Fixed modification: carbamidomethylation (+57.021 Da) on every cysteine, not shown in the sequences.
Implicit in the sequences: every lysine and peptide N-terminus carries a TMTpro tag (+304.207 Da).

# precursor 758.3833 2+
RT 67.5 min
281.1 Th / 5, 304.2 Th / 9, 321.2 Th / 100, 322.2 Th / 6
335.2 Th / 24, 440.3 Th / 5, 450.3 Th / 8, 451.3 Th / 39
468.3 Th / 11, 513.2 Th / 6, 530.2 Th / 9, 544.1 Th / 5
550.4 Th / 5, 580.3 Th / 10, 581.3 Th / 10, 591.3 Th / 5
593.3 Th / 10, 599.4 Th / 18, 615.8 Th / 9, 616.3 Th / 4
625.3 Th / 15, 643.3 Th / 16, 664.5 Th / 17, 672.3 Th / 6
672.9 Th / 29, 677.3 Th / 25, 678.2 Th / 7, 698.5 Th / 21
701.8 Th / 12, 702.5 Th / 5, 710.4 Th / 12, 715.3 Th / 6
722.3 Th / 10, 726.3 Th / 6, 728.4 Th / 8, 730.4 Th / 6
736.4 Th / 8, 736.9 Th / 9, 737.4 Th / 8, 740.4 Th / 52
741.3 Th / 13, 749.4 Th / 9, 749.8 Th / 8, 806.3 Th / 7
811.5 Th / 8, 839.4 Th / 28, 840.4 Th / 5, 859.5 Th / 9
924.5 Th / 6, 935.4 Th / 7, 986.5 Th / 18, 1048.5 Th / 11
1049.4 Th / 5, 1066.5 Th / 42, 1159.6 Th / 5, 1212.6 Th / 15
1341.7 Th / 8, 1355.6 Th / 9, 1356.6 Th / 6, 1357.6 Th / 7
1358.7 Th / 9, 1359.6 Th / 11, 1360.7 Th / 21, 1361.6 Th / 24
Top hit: YLEEFPEER (prob. 99%)
Chemical formula: C63[13C]7H103N13[15N]2O22
Calculated mass: 1514.7578 Da
Precursor error: -3.8 ppm
Explained intensity: 25%
Protein match: Inositol-pentakisphosphate 2-kinase (IPPK, Q9H8X2)
Position in protein: 348-356
Species: Homo sapiens
Labelled peaks: {"y2": 304.2, "a1": 440.3, "b1": 468.3, "y4-NH3": 513.2, "y4": 530.2, "b2": 581.3, "y5": 677.3, "y5 iso1": 678.2, "b3": 710.4, "parent-H2O(2+)": 749.4, "y6": 806.3, "a4": 811.5, "b4": 839.4, "b4 iso1": 840.4, "y7": 935.4, "b5": 986.5, "y8": 1048.5, "y8 iso1": 1049.4, "b7": 1212.6, "b8": 1341.7}

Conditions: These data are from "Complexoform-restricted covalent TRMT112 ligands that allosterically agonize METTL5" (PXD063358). The sample under study is from Homo sapiens. Conditions of this sample: strain: Ramos; material: cells; extract: streptavidin enrichment of probe-labelled proteins (protein-directed ABPP); method: TMT multiplex, MS3, Orbitrap; multiplexed conditions: DMSO or competitors FWG-1A, FWG-1B, FWG-2A, FWG-2B (50 µM, 3 h) followed by alkyne probes FWG-3A, FWG-3B, FWG-4A, FWG-4B (10 µM, 1 h); fraction: 04. Enzyme: trypsin. Method used for fragmentation: CID. The fragment scans are low resolution (about ±0.5 m/z).